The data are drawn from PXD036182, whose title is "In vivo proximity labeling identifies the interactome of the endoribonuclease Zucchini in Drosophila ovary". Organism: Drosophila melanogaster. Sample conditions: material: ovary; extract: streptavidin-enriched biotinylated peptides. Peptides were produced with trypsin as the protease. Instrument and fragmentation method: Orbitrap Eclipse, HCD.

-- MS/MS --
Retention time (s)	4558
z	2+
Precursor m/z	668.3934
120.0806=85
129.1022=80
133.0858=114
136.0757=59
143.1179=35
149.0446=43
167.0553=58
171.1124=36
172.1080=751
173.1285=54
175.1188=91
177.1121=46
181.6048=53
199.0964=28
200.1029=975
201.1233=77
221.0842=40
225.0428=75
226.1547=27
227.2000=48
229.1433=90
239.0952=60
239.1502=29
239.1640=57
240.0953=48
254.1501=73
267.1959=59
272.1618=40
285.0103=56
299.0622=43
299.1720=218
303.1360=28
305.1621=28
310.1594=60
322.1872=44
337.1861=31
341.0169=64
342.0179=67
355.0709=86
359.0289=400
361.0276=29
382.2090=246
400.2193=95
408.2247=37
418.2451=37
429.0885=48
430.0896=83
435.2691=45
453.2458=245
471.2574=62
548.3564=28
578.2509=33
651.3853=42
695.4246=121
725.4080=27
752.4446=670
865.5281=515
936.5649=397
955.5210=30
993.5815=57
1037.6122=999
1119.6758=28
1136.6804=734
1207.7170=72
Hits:
1) [+57.0215]-AAVTAIGFILFR, 0.85
Error: +0.9 ppm; Organism: Drosophila melanogaster
Explained peaks: 1037.6122 -> y9, 200.1029 -> b2, 172.1080 -> a2, 1136.6804 -> y10, 752.4446 -> y6, 865.5281 -> y7, 936.5649 -> y8, 382.2090 -> b4-H2O, 453.2458 -> b5-H2O, 299.1720 -> b3, 695.4246 -> y5, 400.2193 -> b4, 175.1188 -> y1, 120.0806 -> Imm-F, 201.1233 -> int(VT), 254.1501 -> int(AVT-H2O), 1207.7170 -> y11, 471.2574 -> b5, 173.1285 -> int(VT-CO), 435.2691 -> y3, 322.1872 -> y2, 272.1618 -> int(AVT), 418.2451 -> y3-NH3, 171.1124 -> int(AV), 143.1179 -> int(AV-CO), 305.1621 -> y2-NH3, 548.3564 -> y4